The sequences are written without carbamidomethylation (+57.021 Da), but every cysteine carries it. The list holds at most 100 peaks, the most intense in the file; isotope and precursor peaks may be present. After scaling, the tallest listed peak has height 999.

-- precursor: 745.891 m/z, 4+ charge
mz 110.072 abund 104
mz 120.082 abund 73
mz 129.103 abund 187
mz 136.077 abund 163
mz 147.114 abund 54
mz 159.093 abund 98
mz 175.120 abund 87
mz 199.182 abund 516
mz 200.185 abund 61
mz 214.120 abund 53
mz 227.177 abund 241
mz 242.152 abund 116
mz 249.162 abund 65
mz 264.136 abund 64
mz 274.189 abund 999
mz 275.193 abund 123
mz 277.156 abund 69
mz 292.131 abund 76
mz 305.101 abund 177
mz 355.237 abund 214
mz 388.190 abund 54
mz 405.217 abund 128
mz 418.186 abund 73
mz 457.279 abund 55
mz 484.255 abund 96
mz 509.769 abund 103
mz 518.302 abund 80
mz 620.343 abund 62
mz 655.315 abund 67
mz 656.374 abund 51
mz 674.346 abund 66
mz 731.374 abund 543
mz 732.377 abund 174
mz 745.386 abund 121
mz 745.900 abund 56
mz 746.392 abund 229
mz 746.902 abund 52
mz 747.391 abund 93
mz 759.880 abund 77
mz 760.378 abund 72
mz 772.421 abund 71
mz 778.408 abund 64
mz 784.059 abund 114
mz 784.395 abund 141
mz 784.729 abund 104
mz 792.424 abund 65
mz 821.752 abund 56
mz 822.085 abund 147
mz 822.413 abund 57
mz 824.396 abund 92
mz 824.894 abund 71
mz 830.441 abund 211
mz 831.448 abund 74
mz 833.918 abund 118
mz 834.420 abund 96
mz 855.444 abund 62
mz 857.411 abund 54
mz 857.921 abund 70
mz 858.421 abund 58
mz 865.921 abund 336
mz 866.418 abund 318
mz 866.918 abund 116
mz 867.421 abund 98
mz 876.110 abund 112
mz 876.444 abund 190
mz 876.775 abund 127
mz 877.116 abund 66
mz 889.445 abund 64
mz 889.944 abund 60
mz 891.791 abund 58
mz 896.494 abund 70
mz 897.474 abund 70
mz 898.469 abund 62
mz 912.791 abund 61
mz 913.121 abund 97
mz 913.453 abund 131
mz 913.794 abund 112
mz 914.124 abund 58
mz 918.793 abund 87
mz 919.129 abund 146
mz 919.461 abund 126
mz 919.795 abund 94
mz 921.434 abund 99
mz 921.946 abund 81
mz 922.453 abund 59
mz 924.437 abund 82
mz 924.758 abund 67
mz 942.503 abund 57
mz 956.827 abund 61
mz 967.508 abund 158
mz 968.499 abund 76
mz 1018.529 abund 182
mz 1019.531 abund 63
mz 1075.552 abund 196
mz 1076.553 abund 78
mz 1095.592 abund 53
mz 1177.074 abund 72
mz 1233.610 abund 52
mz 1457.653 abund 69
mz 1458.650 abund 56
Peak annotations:
110.072: H immonium
120.082: F immonium
136.077: Y immonium
175.120: y1
199.182: a2
200.185: a2 13C
214.120: VGG internal
227.177: b2
242.152: LQ internal
249.162: YL-CO internal
264.136: QY-CO internal
274.189: y2
275.193: y2 13C
277.156: YL internal
292.131: QY internal
355.237: b3
405.217: LQY internal
457.279: SLKQ internal
484.255: y9^2
518.302: b4
674.346: y6
731.374: y7
732.377: y7 13C
759.880: y14^2
760.378: y14^2 13C
784.059: y21^3
784.395: y21^3 13C
784.729: y21^3 13C2
821.752: y22^3
822.085: y22^3 13C
822.413: y22^3 13C2
830.441: y8
831.448: y8 13C
833.918: y16-CH4SO^2
834.420: y16-CH4SO^2 13C
857.411: y16-NH3^2
865.921: y16^2
866.418: y16^2 13C
866.918: y16^2 13C2
867.421: y16^2 13C3
876.110: y23^3
876.444: y23^3 13C
876.775: y23^3 13C2
877.116: y23^3 13C3
918.793: y24^3
919.129: y24^3 13C
919.461: y24^3 13C2
919.795: y24^3 13C3
921.434: y17-NH3^2
967.508: y9
Peptide call: LLQYLYSLKQPDGSFLM(ox)HVGGEVDVR (prob. 0.99)
Chemical formula: C135H210N34O40S; Explained intensity: 64%; From protein: Protein farnesyltransferase subunit beta (FNTB, P49356); Residues: 177-202; Species: Homo sapiens; Order not fixed by the main ion series: Y6-Q10, P11-D12, G13-M17, G21-D24

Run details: Sampled organism(s): Homo sapiens. Proteolysis: trypsin. Spectra were acquired by HCD fragmentation.